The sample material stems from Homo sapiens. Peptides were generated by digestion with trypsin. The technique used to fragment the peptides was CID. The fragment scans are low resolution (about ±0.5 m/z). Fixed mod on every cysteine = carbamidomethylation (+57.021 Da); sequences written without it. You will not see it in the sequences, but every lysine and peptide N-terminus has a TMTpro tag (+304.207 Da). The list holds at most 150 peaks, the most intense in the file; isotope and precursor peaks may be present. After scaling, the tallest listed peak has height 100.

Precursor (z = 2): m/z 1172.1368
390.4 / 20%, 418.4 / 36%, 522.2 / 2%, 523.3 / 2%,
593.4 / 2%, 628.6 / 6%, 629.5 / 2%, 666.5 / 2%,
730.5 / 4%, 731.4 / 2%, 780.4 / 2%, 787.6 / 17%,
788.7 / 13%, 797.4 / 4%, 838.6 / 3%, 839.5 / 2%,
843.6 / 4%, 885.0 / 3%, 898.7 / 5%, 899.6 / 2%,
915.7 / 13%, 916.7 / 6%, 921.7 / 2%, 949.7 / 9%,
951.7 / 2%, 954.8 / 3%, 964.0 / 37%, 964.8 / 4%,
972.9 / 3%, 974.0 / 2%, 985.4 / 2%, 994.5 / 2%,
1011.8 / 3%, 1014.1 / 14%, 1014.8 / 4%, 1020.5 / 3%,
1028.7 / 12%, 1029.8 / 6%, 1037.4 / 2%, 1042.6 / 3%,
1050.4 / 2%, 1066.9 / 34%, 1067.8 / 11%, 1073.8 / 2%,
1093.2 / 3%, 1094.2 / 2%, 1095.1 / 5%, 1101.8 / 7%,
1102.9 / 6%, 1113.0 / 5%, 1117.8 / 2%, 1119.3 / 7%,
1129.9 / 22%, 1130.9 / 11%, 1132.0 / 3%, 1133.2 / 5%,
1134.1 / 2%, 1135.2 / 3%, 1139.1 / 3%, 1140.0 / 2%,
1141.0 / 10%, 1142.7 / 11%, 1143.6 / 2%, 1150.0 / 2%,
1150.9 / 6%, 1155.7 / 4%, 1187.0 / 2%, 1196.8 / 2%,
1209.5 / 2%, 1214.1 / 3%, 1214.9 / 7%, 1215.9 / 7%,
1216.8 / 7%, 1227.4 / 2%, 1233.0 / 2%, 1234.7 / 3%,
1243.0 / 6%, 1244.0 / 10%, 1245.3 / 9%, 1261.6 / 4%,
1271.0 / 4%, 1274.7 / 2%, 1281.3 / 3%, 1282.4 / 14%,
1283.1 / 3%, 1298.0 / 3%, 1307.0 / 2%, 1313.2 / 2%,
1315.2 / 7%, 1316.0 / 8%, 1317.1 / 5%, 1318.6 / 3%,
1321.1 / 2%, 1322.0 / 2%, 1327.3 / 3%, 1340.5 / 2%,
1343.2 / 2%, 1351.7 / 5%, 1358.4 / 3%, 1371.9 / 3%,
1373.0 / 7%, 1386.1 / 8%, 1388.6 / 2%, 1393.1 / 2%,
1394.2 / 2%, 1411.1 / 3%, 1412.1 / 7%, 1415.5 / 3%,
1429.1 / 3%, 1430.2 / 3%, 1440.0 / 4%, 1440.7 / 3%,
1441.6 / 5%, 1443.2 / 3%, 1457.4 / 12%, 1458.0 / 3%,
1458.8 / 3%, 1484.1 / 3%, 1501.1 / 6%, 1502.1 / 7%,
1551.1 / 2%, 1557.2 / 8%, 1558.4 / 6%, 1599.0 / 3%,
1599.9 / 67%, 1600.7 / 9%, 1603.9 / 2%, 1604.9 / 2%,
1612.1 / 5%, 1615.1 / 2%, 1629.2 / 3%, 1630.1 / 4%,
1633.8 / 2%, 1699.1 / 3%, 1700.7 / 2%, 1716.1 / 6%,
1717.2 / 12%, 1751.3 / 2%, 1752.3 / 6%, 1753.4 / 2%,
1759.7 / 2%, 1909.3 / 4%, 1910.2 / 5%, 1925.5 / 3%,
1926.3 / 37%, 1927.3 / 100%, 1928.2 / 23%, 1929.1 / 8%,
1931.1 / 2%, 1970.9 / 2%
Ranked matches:
1. IPLSQEEITLQGHAFEAR [near certain, 99%]
Formula: C98[13C]7H168N26[15N]2O32 | Precursor mass error: +1.5 ppm | Bonds covered: 11 of 17 | Protein: Methylcrotonoyl-CoA carboxylase subunit alpha, mitochondrial (MCCC1, Q96RQ3) | Position in protein: 368-385 | Organism: Homo sapiens
Annotated peaks: 593.4 [y5] | 730.5 [y6] | 787.6 [y7] | 915.7 [y8] | 1028.7 [y9] | 1129.9 [y10] | 1243.0 [y11] | 1371.9 [y12] | 1501.1 [y13] | 1716.1 [y15] | 1926.3 [y17] | 964.0 [y17²⁺] | 418.4 [b1] | 628.6 [b3] | 843.6 [b5] | 972.9 [b6] | 1101.8 [b7] | 1214.9 [b8] | 1316.0 [b9] | 1429.1 [b10] | 1557.2 [b11] | 1751.3 [b13] | 898.7 [y8-NH3] | 1612.1 [y14-NH3] | 1909.3 [y17-NH3] | 1298.0 [b9-H2O] | 1411.1 [b10-H2O] | 1412.1 [b10-NH3] | 390.4 [a1] | 1073.8 [a7] | 1187.0 [a8] | 629.5 [b3 13C] | 731.4 [y6 13C] | 899.6 [y8-NH3 13C] | 916.7 [y8 13C] | 1029.8 [y9 13C] | 1102.9 [b7 13C] | 1130.9 [y10 13C] | 1215.9 [b8 13C] | 1317.1 [b9 13C] | 1430.2 [b10 13C] | 1502.1 [y13 13C] | 1558.4 [b11 13C] | 1910.2 [y17-NH3 13C]